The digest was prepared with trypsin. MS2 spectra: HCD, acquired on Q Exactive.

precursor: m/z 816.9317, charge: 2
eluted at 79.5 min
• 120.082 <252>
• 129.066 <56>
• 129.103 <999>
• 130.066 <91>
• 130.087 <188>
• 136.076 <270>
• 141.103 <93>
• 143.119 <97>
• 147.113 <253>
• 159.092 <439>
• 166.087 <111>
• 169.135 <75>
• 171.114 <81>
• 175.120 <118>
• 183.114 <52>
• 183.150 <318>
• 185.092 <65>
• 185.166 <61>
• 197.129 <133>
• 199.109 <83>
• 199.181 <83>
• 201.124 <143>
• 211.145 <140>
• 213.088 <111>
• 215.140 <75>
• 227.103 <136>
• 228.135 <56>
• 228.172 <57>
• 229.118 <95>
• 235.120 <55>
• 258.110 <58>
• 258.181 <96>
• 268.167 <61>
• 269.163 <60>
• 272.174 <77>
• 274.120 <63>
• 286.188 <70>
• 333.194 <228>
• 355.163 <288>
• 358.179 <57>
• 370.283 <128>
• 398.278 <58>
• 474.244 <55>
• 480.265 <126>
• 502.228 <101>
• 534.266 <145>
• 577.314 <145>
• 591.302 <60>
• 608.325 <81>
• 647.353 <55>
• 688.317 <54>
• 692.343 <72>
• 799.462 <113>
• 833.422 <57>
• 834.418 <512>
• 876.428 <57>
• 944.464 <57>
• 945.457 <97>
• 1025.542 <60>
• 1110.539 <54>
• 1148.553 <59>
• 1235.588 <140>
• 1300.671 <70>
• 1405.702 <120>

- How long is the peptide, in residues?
  Residue count: 13.

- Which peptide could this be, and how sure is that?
  KVGISWQPEQFWK
Assignment confidence: very high, 99%
Alternative assignments: none in contention

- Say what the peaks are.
  immonium F = 120.082 | y1-18 = 129.103 | y1-17 = 130.087 | y1 = 147.113 | immonium W = 159.092 | b2-17 = 211.145 | b2 = 228.172 | b3-17 = 268.167 | y2 = 333.194 | internal QPE = 355.163 | a4 = 370.283 | b4 = 398.278 | y3 = 480.265 | b10^2 = 577.314 | y4-17 = 591.302 | y4 = 608.325 | internal PEQFW = 688.317 | y6 = 834.418 | y7-18 = 944.464 | y7-17 = 945.457 | b9 = 1025.542 | y8 = 1148.553 | y9 = 1235.588 | b11 = 1300.671 | y11 = 1405.702

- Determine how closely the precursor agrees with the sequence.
  The m/z should be 816.9303 in theory, so the error is +1.7 ppm.

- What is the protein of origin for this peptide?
  Hydrazine dehydrogenase (kustc0694, Q1PW30, Kuenenia stuttgartiensis), residues 492 to 504 (shared; other genes: 2).